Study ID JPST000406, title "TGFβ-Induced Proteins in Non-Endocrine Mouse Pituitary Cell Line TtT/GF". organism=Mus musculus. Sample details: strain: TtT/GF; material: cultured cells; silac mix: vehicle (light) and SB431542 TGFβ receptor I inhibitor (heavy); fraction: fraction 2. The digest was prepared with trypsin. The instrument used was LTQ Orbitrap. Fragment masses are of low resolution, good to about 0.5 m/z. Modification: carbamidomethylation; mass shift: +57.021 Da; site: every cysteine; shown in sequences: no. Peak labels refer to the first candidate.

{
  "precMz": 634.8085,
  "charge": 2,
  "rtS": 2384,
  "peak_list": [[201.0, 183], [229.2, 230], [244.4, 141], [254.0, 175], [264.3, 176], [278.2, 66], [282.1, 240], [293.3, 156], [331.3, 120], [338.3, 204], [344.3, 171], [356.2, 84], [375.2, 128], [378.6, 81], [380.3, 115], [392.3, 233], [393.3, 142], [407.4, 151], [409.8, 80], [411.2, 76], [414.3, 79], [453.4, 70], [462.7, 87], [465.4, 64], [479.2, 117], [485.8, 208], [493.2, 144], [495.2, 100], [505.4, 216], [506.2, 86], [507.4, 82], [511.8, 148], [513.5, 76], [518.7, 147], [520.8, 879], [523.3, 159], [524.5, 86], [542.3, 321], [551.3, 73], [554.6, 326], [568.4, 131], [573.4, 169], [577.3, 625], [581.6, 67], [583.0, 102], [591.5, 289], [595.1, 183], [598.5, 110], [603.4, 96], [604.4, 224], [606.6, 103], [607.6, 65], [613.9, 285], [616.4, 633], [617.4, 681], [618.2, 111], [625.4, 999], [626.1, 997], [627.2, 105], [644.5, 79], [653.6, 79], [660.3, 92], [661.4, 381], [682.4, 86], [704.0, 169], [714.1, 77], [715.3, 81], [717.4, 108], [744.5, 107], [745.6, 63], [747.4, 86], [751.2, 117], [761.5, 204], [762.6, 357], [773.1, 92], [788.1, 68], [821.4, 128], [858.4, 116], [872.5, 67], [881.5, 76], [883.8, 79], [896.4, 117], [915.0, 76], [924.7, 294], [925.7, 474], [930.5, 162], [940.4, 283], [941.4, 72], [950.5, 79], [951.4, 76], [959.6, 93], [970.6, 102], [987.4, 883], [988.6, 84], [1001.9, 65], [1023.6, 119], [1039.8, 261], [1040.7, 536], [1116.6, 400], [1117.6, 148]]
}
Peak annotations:
mz,ion
282.1,y2
411.2,y3
661.4,y5
331.3,y5++
762.6,y6
925.7,y7
1040.7,y8
520.8,y8++
577.3,y9++
229.2,b2
344.3,b3
858.4,b7
987.4,b8
1116.6,b9
264.3,y2-H2O
644.5,y5-NH3
1023.6,y8-NH3
625.4,precursor-H2O++
1117.6,b9 13C
Peptide matches:
1. DLDYTHLEEK(+6) (prob. 0.99)
Matched intensity: 36%; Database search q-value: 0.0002; Source protein: Early endosome antigen 1 (Eea1, Q8BL66); Organism: Mus musculus